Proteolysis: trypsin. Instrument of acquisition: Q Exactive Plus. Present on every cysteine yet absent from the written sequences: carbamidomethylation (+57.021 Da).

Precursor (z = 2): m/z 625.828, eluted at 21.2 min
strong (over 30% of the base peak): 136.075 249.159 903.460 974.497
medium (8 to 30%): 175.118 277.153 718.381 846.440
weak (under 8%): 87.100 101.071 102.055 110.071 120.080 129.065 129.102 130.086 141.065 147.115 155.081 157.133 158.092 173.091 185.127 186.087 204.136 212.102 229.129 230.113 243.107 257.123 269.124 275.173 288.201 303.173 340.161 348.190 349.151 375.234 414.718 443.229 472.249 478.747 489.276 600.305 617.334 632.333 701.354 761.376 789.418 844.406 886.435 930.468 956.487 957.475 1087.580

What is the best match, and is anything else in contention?
YIAGGATQNSIR
P(correct): 0.99

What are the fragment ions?
y1: 175.118
y2: 288.201
y3: 375.234
y4: 489.276
y5: 617.334
y6: 718.381
y7: 789.418
y8: 846.440
y9: 903.460
y10: 974.497
y11: 1087.580
b2: 277.153
b3: 348.190
y1-17: 158.092
y4-17: 472.249
y5-17: 600.305
y6-17: 701.354
y8-18^2+: 414.718
y9-17: 886.435
y9-18^2+: 443.229
y10-18: 956.487
y10-17: 957.475
y10-18^2+: 478.747
a2: 249.159
internal AG: 129.065
internal AT-18: 155.081
internal IA-28: 157.133
internal AT: 173.091
internal IA: 185.127
internal AGG: 186.087
internal TQ-18: 212.102
internal TQ: 230.113
internal QN: 243.107
internal AGGA: 257.123
imm(Q): 101.071
imm(Y): 136.075